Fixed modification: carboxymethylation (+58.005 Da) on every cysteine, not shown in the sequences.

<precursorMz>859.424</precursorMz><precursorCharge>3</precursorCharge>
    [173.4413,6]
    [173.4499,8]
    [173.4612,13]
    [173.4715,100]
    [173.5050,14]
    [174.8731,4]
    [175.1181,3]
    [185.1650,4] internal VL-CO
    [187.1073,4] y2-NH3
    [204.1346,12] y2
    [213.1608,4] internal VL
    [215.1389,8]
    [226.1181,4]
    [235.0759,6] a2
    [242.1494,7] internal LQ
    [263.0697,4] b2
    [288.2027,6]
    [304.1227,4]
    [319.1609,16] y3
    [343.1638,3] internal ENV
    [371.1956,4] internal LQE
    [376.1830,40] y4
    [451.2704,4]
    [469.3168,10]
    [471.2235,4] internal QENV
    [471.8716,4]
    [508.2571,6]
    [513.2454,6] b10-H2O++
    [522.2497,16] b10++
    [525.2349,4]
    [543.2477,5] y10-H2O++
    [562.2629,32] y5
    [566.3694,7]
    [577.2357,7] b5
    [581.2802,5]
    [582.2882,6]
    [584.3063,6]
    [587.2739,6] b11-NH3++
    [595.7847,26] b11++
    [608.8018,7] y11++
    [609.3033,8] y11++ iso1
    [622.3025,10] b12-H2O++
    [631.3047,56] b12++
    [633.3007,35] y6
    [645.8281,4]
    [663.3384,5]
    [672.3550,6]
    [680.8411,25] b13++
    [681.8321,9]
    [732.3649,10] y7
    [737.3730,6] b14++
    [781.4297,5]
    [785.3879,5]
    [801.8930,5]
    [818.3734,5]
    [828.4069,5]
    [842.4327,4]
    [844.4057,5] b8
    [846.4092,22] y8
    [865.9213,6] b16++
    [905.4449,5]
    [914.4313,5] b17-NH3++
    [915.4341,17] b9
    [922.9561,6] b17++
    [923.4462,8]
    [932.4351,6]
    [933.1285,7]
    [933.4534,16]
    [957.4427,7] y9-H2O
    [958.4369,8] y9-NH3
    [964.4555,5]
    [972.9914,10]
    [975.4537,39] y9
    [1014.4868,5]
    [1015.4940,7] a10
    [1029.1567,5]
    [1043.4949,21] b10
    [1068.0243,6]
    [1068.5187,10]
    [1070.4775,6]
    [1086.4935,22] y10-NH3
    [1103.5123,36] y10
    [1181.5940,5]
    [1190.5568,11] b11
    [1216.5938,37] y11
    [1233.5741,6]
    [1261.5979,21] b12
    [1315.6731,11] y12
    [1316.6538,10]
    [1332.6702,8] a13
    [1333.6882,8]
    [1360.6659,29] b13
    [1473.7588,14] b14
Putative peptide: TCGTRPGLAQFAVLQENVAWGN(deam)GK [99%]
PTMs: deamidation on N22 | Formula: C112H174N32O36S | Theoretical neutral mass: 2575.2489 Da | Share of listed intensity explained: 64% | Bond coverage: 17 of 23 | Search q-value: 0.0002 | Neutral mass: 2575.250 Da

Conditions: Organism(s): Sus scrofa. Digested with trypsin. The instrument in this experiment was Orbitrap Fusion.